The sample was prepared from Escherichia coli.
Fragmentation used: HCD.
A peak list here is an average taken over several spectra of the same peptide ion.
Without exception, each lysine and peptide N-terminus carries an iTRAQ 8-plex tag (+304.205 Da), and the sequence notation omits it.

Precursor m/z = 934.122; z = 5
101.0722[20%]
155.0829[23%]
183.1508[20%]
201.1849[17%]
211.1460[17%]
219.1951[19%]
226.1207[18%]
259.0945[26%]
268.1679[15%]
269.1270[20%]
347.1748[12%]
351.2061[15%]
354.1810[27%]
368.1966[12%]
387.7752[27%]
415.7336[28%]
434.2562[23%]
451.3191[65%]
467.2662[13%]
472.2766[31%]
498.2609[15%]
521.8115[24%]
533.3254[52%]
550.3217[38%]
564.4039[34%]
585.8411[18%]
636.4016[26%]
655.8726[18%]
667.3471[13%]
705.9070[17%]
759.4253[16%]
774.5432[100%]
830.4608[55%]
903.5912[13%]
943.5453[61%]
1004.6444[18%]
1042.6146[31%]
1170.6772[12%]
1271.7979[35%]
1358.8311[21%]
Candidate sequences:
#1 EVPEAIVGAGTVLNPQQLAEVTEAGAQFAISPGLTEPLLK: 90%
Modifications: only the fixed ones; Calculated mass: 4665.5730 Da; From protein: KHG/KDPG aldolase (eda, P0A955); Residues: 63-102; Taxon: Escherichia coli; Residues the ladder does not order: P3-E4, G8-A9, G10-I30, P32-L34, P37-L38
Assignments: y4 = 774.54, y1 = 451.32, b6 = 943.55, b5 = 830.46, b2 = 533.33, y9 = 1271.80, y2 = 564.40, b7 = 1042.61, internal-PQQ = 354.18, y4^2 = 387.78, y9^2 = 636.40, internal-PG = 155.08, b1 = 434.26, y10 = 1358.83, internal-PL-CO = 183.15, imm(Q) = 101.07, y6 = 1004.64, internal-PQ = 226.12, internal-PL = 211.15, b4 = 759.43, internal-PGLTE = 498.26, internal-PGL = 268.17, internal-PQQLAE = 667.35, y5 = 903.59, internal-PQQL = 467.27, b9 = 1170.68, internal-AQF = 347.17